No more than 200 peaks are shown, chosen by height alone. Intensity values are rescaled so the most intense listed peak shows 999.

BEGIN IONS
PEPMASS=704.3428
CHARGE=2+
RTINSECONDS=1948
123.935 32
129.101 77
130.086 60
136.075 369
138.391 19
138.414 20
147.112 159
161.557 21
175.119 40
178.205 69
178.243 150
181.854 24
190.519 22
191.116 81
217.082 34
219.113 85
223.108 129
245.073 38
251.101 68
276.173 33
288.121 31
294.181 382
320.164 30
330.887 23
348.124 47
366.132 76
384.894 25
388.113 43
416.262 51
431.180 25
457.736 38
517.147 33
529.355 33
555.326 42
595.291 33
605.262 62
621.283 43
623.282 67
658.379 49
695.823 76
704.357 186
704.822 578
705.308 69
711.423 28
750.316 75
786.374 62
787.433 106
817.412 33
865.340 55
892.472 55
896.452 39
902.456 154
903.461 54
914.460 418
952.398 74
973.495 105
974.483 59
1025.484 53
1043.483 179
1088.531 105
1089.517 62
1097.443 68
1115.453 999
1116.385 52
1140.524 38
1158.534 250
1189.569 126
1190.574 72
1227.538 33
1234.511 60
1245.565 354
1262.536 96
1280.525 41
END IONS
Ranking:
1. FATDADEELAAVR - 0.99
Modified residues: none; Monoisotopic mass: 1406.6678 Da; Backbone bonds with an ion: 9 of 12; Observed mass: 1406.671 Da
Annotation: y(1) = 175.119; a(2) = 191.116; b(2) = 219.113; b(3) = 320.164; y(4) = 416.262; y(5) = 529.355; y(11)++ = 595.291; y(6) = 658.379; parent-NH3++ = 695.823; y(7) = 787.433; y(8) = 902.456; y(8) M+1 = 903.461; y(9) = 973.495; y(10) = 1088.531; y(11) = 1189.569; y(11) M+1 = 1190.574

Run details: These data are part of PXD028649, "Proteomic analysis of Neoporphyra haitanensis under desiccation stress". Sample organism: Pyropia haitanensis. The study asks how the intertidal red alga Neoporphyra haitanensis responds at the protein level to desiccation and rehydration cycling. Thalli were air-dried to set relative water contents and then rehydrated. These runs compare fully hydrated thalli with thalli dried to 5% relative water content, using label-free proteomics. Sample details: material: thalli; treatment: hydrated (control). The enzyme used for digestion was trypsin. The measurements used Orbitrap Fusion Lumos as the mass spectrometer and HCD for fragmentation.